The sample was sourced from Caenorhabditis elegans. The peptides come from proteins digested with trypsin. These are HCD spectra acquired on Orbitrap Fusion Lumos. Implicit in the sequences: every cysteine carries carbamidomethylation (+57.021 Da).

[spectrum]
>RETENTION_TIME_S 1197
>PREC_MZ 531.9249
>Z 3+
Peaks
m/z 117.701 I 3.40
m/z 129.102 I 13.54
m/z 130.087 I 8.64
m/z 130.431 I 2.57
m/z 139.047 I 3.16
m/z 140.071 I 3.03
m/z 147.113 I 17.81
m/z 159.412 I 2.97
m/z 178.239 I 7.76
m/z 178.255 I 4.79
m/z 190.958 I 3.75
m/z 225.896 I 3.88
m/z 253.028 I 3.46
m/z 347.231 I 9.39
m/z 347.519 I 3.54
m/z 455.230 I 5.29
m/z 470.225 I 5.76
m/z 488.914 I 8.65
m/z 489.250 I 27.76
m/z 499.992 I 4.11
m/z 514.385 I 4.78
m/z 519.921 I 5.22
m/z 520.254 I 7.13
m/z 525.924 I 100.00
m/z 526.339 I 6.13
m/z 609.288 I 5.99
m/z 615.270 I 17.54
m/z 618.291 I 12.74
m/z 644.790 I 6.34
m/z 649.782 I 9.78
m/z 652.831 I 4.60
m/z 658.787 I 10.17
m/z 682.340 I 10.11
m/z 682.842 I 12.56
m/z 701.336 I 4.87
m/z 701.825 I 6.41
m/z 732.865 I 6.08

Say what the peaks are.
{"129.102": "y1-H2O+", "130.087": "y1-NH3+", "147.113": "y1+", "347.231": "y3+", "455.230": "y11+++", "470.225": "b4-H2O+", "488.914": "y12+++", "489.250": "y8++", "525.924": "precursor-H2O+++", "609.288": "y10-H2O++", "615.270": "b10-H2O++", "618.291": "y10++", "658.787": "b11-H2O++", "682.340": "y11++", "682.842": "y11++ isotope", "732.865": "y12++"}

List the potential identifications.
ETKEETREEDSIK [very strong]